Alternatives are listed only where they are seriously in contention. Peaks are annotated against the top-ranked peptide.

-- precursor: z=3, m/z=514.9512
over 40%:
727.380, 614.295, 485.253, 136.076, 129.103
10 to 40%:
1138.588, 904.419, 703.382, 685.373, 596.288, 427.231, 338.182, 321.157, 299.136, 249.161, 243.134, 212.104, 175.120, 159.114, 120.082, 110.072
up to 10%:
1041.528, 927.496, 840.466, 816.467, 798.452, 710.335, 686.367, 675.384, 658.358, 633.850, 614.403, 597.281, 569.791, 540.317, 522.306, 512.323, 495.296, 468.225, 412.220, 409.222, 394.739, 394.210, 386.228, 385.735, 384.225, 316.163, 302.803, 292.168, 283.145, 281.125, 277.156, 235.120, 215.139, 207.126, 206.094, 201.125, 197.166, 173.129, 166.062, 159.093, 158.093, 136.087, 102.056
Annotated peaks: 175.120 y1, 338.182 y2, 485.253 y3, 614.295 y4, 727.380 y5, 840.466 y6, 927.496 y7, 1041.528 y8, 1138.588 y9, 633.850 y10 2+, 277.156 b2, 703.382 b6, 816.467 b7, 158.093 y1-NH3, 321.157 y2-NH3, 468.225 y3-NH3, 596.288 y4-H2O, 299.136 y4-NH3 2+, 412.220 y6-NH3 2+, 685.373 b6-H2O, 798.452 b7-H2O, 249.161 a2, 675.384 a6, 173.129 internal-SI-CO, 201.125 internal-SI, 212.104 internal-PN, 215.139 internal-LE-CO, 243.134 internal-LE, 292.168 internal-YK, 427.231 internal-KPNS, 102.056 imm. E, 120.082 imm. F, 136.076 imm. Y
Peptide call: LYKPNSILEFYR - very strong
Modifications: none
Molecular formula: C74H111N17O19
Calculated mass: 1541.8242 Da
Error: +4.9 ppm
Backbone bonds with an ion: 10 of 11
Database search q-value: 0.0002
Observed mass: 1541.832 Da
Residues the ladder does not order: L1-Y2

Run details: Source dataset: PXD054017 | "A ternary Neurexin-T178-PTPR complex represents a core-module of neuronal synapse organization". Species listed for the study: Mus musculus and Rattus norvegicus. Cleavage enzyme: trypsin. For these spectra the fragmentation method was HCD.